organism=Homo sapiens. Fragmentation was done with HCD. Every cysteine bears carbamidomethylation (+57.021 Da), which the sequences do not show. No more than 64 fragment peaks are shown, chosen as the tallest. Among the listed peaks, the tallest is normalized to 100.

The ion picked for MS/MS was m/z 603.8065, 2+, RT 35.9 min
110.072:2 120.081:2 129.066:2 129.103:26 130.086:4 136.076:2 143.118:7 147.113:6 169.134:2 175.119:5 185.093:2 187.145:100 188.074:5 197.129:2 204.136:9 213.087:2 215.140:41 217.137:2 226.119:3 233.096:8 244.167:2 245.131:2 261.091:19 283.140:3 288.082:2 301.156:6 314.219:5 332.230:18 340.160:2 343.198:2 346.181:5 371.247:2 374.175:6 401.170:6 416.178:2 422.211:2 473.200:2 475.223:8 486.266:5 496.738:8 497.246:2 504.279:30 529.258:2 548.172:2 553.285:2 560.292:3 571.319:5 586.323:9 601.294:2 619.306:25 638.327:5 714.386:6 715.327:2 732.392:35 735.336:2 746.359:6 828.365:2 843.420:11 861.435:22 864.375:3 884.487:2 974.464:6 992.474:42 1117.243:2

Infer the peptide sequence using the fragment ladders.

In neutral form, the 2+ precursor at m/z 603.8065 has a mass of 1205.598 Da.

y series, C-terminal end first, starting from the mass of water plus a proton (19.018):
y1 147.113: +128.095 = K
y2 204.136: +57.023 = G
y3 332.230: +128.094 = K
y5 504.279: +172.049 = tentatively D + G, order unknown
y6 619.306: +115.027 = D
y7 732.392: +113.086 = L/I
y8 861.435: +129.043 = E
y9 992.474: +131.039 = M
From: last y ion; to: whole peptide (MH+); difference: 214.13 = tentatively L/I + T, order unknown

b ions, from the N-terminus, starting at a proton (1.007):
b2 215.140: +214.133 = tentatively L/I + T, order unknown
b3 346.181: +131.041 = M
b4 475.223: +129.042 = E

Combined: [gap 214.133]MELD[gap 172.049]KGK. These steps give only the mass of each gap. Read L as L or I.

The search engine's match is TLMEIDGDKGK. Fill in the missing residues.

214.133: TL, 214.132 by calculation
172.049: GD, 172.048 by calculation
Whole peptide: calculated 1205.596 Da, measured 1205.598.

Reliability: near certain
Peak identities:
129.10 y1-H2O
130.09 y1-NH3
147.11 y1
187.15 a2
197.13 b2-H2O
204.14 y2
215.14 b2
217.14 int. LM-CO
233.10 int. ME-CO
245.13 int. LM
261.09 int. ME
288.08 int. DGD
314.22 y3-H2O
332.23 y3
346.18 b3
374.18 int. LME
401.17 int. IDGD
416.18 int. DGDK
422.21 y8-H2O 2+
475.22 b4
486.27 y5-H2O
496.74 y9 2+
504.28 y5
553.29 y10 2+
601.29 y6-H2O
619.31 y6
714.39 y7-H2O
732.39 y7
843.42 y8-H2O
861.44 y8
974.46 y9-H2O
992.47 y9